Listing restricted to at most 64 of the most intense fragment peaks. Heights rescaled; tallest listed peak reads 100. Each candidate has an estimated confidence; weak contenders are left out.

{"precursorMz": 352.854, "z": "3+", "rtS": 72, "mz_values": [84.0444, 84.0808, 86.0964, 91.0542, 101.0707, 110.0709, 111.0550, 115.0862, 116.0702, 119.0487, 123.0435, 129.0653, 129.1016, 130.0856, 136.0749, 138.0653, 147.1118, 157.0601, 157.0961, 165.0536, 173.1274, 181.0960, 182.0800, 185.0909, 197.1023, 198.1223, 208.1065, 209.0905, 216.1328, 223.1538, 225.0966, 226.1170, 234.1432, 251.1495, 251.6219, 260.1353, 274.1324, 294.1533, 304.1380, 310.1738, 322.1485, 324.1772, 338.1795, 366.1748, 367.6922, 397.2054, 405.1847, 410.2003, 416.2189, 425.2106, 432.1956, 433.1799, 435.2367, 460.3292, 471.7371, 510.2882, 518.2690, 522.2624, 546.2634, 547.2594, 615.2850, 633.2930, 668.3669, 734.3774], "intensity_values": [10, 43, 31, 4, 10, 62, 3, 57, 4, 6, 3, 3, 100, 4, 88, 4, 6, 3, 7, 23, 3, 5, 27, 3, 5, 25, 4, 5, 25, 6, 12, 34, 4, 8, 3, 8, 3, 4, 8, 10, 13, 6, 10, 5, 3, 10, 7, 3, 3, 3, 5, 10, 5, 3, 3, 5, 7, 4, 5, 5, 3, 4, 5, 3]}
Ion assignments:
182.0800 y1
310.1738 y2
397.2054 y3
510.2882 y4
324.1772 y5^2+
734.3774 y6
367.6922 y6^2+
416.2189 y7^2+
226.1170 b2
410.2003 b4
547.2594 b5
274.1324 b5^2+
471.7371 y8-17^2+
208.1065 b2-18
209.0905 b2-17
198.1223 a2
157.0961 int PS-28
185.0909 int PS
197.1023 int SH-28
216.1328 int SK
223.1538 int HI-28
225.0966 int SH
251.1495 int HI
304.1380 int PSH-18
322.1485 int PSH
338.1795 int SHI
425.2106 int SHIS
522.2624 int PSHIS
84.0444 imm. Q-17
84.0808 imm. K-17
86.0964 imm. L/I
101.0707 imm. Q
110.0709 imm. H
136.0749 imm. Y
ID: PQPSHISKY
Match confidence: 99%
Formula: C48H73N13O14
Monoisotopic mass: 1055.5400 Da
Matched intensity: 62%
Cleavages seen: 7 of 8
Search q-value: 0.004
Precursor neutral mass: 1055.540 Da
Order taken from the database: P1-Q2

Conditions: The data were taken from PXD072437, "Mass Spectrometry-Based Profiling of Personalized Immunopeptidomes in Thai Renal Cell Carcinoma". Sampled organism(s): Homo sapiens. Recorded for this sample: material: kidney tumour tissue; clinical group: renal cell carcinoma; extract: HLA class I immunopeptides (W6/32 immunoprecipitation); fraction: 10. Digestion enzyme: none used. Spectra were acquired on Q Exactive HF.